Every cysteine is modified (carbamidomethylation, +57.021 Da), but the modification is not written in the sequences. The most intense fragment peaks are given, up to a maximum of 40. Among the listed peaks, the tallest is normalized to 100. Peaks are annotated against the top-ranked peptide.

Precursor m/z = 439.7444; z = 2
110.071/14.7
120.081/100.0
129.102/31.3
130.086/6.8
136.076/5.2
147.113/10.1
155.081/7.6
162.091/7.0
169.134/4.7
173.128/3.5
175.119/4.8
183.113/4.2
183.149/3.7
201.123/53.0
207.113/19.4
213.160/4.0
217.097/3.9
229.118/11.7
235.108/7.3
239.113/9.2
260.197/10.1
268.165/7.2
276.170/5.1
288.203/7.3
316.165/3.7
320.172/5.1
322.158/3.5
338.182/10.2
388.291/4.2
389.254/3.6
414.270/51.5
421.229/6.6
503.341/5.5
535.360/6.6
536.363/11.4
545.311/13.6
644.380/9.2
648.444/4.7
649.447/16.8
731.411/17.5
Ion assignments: 147.113 = y1+ | 260.197 = y2+ | 414.270 = y4+ | 545.311 = y5+ | 644.380 = y6+ | 731.411 = y7+ | 235.108 = b2+ | 129.102 = y1-H2O+ | 130.086 = y1-NH3+ | 217.097 = b2-H2O+ | 316.165 = b3-H2O+ | 207.113 = a2+ | 155.081 = internal PG | 268.165 = internal PGL | 120.081 = imm F
Likeliest peptide: FSVMPGLK - firm
Mods: none
Chemical formula: C41H67N9O10S
Calculated mass: 877.4732 Da
Mass error: +1.2 ppm
Intensity explained: 58%
Bond coverage: 6 of 7
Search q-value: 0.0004
Observed mass: 877.474 Da
Cleavage: one end was not made by the enzyme
Order not fixed by the main ion series: P5-G6

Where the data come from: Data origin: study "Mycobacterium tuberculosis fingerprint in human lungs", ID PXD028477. Species in the dataset: Homo sapiens and Mycobacterium tuberculosis H37Rv. Conditions of this sample: material: exhaled breath condensate; extract: total protein, trypsin digest. Enzymatic digestion was performed using trypsin. The mass spectrometer was Q Exactive HF-X.